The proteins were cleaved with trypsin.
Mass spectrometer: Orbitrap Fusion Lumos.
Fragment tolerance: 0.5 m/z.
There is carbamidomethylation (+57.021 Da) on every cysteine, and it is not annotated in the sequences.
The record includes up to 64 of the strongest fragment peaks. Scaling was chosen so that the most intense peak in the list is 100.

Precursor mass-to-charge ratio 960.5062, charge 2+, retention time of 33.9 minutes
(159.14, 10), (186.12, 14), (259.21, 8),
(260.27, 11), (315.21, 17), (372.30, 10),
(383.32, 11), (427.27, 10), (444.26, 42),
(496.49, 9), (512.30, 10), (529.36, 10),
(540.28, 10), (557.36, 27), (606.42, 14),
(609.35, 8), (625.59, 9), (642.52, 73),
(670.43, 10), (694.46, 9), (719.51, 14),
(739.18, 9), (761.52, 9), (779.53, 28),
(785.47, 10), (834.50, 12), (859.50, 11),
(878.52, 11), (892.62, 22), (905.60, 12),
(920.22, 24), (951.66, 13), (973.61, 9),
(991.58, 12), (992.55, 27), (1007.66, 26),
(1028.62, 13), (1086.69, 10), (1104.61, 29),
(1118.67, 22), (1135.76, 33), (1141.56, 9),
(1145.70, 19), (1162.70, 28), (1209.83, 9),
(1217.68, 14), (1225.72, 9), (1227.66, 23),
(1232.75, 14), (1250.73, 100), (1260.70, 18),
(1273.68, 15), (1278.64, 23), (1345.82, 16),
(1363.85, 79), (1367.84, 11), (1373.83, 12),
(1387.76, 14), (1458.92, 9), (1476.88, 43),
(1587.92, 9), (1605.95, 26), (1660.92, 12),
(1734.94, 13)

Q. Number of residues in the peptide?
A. Its length is 17 residues.

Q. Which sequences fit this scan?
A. NAEDLLEQDIHPTAIIK
Assignment confidence: very high

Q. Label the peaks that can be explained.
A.
* 186.12 = b2
* 260.27 = y2
* 315.21 = b3
* 427.27 = y4-NH3
* 444.26 = y4
* 642.52 = y6
* 761.52 = y7-H2O
* 779.53 = y7
* 785.47 = b7
* 892.62 = y8
* 951.66 = precursor-H2O(2+)
* 1007.66 = y9
* 1028.62 = b9
* 1118.67 = y10-NH3
* 1135.76 = y10
* 1141.56 = b10
* 1260.70 = b11-H2O
* 1278.64 = b11
* 1476.88 = b13
* 1587.92 = y14-H2O
* 1605.95 = y14
* 1660.92 = b15
* 1734.94 = y15

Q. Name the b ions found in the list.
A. b2, b3, b7, b9, b10, b11, b13 and b15.

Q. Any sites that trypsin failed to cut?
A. Count: 0.

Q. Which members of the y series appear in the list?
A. y2, y4, y6, y7, y8, y9, y10, y14 and y15.